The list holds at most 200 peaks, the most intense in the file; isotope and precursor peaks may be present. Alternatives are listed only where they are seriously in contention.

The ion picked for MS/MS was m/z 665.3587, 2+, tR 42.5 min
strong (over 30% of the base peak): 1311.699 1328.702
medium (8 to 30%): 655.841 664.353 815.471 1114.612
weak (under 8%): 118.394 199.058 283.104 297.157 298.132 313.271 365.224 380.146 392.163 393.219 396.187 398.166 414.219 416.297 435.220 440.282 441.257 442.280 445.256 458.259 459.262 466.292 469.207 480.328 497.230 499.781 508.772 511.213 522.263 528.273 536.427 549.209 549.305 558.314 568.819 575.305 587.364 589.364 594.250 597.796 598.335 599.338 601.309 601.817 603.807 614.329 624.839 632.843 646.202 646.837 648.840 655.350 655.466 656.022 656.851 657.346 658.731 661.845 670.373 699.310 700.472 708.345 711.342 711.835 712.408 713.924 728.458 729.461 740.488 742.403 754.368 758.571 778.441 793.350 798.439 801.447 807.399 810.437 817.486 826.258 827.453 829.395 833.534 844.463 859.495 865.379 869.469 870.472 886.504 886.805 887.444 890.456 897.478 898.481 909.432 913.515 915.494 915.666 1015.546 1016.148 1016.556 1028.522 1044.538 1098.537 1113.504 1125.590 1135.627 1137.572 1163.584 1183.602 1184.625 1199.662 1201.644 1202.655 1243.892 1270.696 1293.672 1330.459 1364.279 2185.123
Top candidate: QSVEADINGLRK, 90%
Modifications: none; Calculated monoisotopic mass: 1328.7048 Da; Backbone bonds with an ion: 8 of 11; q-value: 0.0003; Taxon: Homo sapiens; Neutral mass: 1328.703 Da; Residues the ladder does not order: D6-I7, N8-G9, L10-R11
Assignments: b3-H2O 297.157 | y3 416.297 | b5-H2O 497.230 | y5 587.364 | y7-NH3 798.439 | y7 815.471 | y8 886.504 | y9 1015.546 | y9 iso1 1016.556 | y10 1114.612 | b11 1183.602 | y11-NH3 1184.625 | y11 1201.644

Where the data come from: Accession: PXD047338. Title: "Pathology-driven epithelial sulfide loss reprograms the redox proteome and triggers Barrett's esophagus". Species sampled: Homo sapiens. Recorded for this sample: material: esophageal biopsy. Peptides were generated by digestion with trypsin. MS/MS acquired on timsTOF Pro 2.